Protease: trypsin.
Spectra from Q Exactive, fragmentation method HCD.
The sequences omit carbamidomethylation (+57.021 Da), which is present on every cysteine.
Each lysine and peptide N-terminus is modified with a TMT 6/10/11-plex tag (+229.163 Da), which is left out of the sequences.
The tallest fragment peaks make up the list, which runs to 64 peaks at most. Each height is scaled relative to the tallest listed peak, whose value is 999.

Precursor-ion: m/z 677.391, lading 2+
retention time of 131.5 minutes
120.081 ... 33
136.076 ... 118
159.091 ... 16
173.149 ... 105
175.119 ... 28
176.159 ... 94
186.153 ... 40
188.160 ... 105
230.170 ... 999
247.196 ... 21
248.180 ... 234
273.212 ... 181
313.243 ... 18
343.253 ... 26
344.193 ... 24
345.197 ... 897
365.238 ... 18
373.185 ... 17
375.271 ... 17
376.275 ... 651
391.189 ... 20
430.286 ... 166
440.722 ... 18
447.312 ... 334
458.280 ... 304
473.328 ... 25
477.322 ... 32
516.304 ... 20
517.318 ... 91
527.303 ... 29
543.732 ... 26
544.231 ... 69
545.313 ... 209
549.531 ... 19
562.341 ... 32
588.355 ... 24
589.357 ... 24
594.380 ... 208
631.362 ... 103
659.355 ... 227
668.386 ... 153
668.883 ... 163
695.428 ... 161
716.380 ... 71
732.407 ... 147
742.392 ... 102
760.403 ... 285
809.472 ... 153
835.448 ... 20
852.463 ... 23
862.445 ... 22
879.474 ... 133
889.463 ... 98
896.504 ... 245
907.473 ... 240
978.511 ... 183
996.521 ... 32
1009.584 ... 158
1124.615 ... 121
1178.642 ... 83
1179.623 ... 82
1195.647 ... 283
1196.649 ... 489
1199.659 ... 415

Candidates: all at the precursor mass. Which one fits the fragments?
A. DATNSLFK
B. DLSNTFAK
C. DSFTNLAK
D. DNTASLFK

Final answer: B, DLSNTFAK. The matched b and y ions number 4 for A, 14 for B, 6 for C and 4 for D.

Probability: 0.99
Peak assignments: Imm-F (120.08); tag ion (230.17); b1 (345.20); y1 (376.28); a2 (430.29); y2 (447.31); b2 (458.28); a3 (517.32); b3-H2O (527.30); b3 (545.31); y3 (594.38); a4 (631.36); b4 (659.36); precursor-H2O^2 (668.39); precursor-NH3^2 (668.88); y4 (695.43); a5 (732.41); b5-H2O (742.39); b5 (760.40); y5 (809.47); y6-NH3 (879.47); b6-H2O (889.46); y6 (896.50); b6 (907.47); b7 (978.51); y7 (1009.58)